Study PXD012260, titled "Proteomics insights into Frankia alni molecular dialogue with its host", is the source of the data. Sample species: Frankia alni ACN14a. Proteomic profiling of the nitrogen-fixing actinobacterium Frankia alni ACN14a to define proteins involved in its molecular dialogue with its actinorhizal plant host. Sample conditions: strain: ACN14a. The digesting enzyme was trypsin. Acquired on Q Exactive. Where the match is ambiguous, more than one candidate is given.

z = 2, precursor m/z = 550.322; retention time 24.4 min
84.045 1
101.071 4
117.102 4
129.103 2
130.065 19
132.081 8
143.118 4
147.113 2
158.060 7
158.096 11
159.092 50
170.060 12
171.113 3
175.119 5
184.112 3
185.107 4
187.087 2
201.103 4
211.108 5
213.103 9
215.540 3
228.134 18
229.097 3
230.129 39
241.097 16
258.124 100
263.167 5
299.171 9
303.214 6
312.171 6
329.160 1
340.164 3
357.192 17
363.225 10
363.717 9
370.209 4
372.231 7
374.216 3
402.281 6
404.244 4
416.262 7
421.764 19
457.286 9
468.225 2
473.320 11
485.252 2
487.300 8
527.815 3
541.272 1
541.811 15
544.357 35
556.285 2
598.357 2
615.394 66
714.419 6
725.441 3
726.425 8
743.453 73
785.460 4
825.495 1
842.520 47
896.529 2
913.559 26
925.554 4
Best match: WAVQAAAVRK 0.99
Modifications: none; Chemical formula: C50H82N16O12; Theoretical neutral mass: 1098.6298 Da; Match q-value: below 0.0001; Source protein: Stress-inducible protein putative adenine nucleotide-binding domain (FRAAL4243, Q0RHY8); Observed mass: 1098.629 Da; Order taken from the database: none
Marked peaks: y1 +K at 147.113, y2 +R at 303.214, y3 +V at 402.281, y4 +A at 473.320, y5 +A at 544.357, y6 +A at 615.394, y7 +Q at 743.453, y7^2 at 372.231, y8 +V at 842.520, y8^2 at 421.764, y9 +A at 913.559, y9^2 at 457.286, b2 +WA at 258.124, b3 +V at 357.192, b4 +Q at 485.252, b5 +A at 556.285, y1-H2O at 129.103, y7-NH3 at 726.425, y7-NH3^2 at 363.717, y8-NH3 at 825.495, y9-NH3 at 896.529, b4-NH3 at 468.225, a2 at 230.129, parent-NH3^2 at 541.811, internal-AV-CO at 143.118, internal-AV at 171.113, internal-VQ at 228.134, internal-AVQ at 299.171, internal-AVQA at 370.209, Q-NH3 immonium at 84.045, Q immonium at 101.071, W immonium at 159.092